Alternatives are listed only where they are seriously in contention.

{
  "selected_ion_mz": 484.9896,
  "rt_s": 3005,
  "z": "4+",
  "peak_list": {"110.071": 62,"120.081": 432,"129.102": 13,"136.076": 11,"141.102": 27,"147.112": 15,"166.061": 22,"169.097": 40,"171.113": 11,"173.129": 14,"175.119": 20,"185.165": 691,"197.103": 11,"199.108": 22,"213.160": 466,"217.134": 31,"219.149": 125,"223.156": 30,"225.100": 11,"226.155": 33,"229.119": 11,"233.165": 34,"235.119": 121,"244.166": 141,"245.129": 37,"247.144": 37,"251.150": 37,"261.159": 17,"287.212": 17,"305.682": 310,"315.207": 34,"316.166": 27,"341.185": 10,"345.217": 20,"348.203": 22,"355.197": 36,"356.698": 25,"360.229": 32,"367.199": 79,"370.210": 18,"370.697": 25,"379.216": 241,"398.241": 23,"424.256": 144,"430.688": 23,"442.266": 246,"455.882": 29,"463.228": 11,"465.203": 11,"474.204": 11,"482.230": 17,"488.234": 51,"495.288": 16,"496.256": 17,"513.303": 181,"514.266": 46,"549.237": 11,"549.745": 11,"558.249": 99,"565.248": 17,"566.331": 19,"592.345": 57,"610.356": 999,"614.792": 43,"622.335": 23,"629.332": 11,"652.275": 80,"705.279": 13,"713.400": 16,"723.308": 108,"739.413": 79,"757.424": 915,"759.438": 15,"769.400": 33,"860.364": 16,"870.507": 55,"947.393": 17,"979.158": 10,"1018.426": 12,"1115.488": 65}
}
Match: FVLDPHLPASHASTC(cam)ER (99%)
Molecular formula: C84H129N25O26S | Calculated mass: 1935.9261 Da | Precursor error: +1.6 ppm | Intensity explained: 18% | Source protein: Cysteine repeat modular protein A (TGRH88_069420, A0A7J6K144) | Observed mass: 1935.929 Da | Order not shown by the fragments: F1-V2, S13-E16
Assignments: 110.071: immonium H, 120.081: immonium F, 175.119: y1, 219.149: a2, 247.144: b2, 360.229: b3, 430.688: y7++, 455.882: y12+++, 465.203: y8-H2O++, 474.204: y8++, 488.234: y13+++, 549.237: y10-H2O++, 558.249: y10++, 614.792: y11++, 652.275: y5, 723.308: y6, 860.364: y7, 947.393: y8, 1018.426: y9, 1115.488: y10

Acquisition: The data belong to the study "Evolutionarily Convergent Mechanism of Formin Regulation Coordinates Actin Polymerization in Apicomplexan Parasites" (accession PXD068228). Material from Toxoplasma gondii ME49 was analysed. Sample details: strain: ME49; extract: in-gel tryptic digest. The peptides come from proteins digested with trypsin. Measurements were performed with Orbitrap Eclipse as the instrument.